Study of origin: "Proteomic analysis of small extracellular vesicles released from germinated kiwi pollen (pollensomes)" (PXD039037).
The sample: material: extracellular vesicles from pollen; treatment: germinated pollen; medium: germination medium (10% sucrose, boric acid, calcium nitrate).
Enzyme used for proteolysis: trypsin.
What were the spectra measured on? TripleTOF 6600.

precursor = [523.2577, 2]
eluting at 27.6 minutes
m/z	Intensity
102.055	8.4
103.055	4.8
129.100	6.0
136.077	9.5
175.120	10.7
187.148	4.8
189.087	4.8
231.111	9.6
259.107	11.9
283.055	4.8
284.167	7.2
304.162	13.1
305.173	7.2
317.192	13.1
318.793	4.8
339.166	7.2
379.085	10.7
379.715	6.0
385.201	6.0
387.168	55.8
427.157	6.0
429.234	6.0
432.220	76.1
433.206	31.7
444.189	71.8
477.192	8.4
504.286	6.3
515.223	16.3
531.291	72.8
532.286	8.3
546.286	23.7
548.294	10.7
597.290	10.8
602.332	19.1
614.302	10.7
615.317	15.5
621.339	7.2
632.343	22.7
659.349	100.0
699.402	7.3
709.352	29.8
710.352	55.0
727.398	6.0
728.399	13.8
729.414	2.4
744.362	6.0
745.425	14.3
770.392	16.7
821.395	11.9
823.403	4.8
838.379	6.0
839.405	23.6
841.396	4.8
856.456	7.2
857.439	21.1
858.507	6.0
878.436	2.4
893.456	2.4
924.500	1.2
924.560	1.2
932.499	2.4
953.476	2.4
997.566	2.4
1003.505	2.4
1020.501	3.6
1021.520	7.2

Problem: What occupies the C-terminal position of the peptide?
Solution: Arginine, written R.

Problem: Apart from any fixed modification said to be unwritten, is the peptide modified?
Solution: Yes; cyclisation to pyroglutamate on the N-terminus.

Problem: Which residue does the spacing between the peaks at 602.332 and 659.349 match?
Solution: The match is glycine (G): gap 57.017, residue mass 57.021.

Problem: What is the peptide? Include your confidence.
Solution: [Gln->pyro-Glu]-QFQGAVDAAR, probability 0.99

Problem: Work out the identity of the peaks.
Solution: 175.120 is y1 | 231.111 is a2 | 259.107 is b2 | 317.192 is y3 | 385.201 is y8-H2O++ | 387.168 is b3 | 427.157 is b4-NH3 | 432.220 is y4 | 444.189 is b4 | 515.223 is b5 | 531.291 is y5 | 602.332 is y6 | 614.302 is b6 | 659.349 is y7 | 770.392 is y8-NH3